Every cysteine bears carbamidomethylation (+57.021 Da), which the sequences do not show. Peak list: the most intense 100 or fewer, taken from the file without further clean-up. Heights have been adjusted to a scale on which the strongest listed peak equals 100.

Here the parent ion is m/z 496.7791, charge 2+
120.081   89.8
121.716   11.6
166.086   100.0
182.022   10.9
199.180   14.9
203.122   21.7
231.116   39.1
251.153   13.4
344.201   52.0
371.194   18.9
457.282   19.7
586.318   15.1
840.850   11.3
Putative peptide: MVLLEQLF
Match confidence: almost certain, 99%
Matched intensity: 85% | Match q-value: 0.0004 | Protein: Platelet glycoprotein V (GP5, P40197) | Species: Homo sapiens | Termini: one end was not made by the enzyme | Residues the ladder does not order: M1-V2, Q6-L7
Ion assignments:
ion	m/z
immonium F	120.081
y1	166.086
a2	203.122
b2	231.116
b3	344.201
internal LEQ	371.194
b4	457.282
b5	586.318

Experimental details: Organism of origin: Homo sapiens. The study compares the secreted proteome of human bone marrow mesenchymal stromal cells with that of leukocyte- and platelet-rich fibrin, an established growth-factor therapy, in the context of wound healing and regeneration. Conditioned media from three donors per group were analysed by label-free quantitative proteomics, with an additional pooled sample per group. Conditions of this sample: material: L-PRF conditioned medium; extract: conditioned medium, 3 kDa ultrafiltration. The sample was digested using trypsin. Spectra from LTQ Orbitrap Elite, fragmentation method HCD.